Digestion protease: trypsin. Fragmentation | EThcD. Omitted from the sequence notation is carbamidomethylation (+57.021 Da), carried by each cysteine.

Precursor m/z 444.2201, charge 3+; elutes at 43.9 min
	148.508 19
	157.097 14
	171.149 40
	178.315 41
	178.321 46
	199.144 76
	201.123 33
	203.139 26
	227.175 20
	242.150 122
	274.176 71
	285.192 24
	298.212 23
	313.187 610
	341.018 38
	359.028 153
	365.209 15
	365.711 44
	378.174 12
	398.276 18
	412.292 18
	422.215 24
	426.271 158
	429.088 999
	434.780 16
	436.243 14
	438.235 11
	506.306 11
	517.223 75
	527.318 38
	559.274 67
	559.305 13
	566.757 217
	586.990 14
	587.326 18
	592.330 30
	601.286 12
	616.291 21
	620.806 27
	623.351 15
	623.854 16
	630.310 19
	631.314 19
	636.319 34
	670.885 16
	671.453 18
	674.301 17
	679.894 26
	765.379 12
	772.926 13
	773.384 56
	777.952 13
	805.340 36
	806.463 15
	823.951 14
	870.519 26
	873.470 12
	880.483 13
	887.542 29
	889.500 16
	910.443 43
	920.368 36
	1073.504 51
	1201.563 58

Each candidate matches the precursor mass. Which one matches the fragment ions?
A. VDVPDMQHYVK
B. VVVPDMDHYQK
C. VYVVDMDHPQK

Answer: B
Matched fragment ions of the b, y, c and z series: 3 for A, 18 for B and 5 for C.

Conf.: 0.99
Fragment annotation: y3 at 438.235, y8²⁺ at 517.223, y9²⁺ at 566.757, y9³⁺ at 378.174, y10²⁺ at 616.291, z3 at 422.215, z4 at 559.274, z5 at 674.301, z6 at 805.340, z7 at 920.368, b2 at 199.144, b3 at 298.212, c4 at 412.292, c5 at 527.318, c7 at 773.384, c8 at 910.443, c9 at 1073.504, c10 at 1201.563, c10²⁺ at 601.286, a2 at 171.149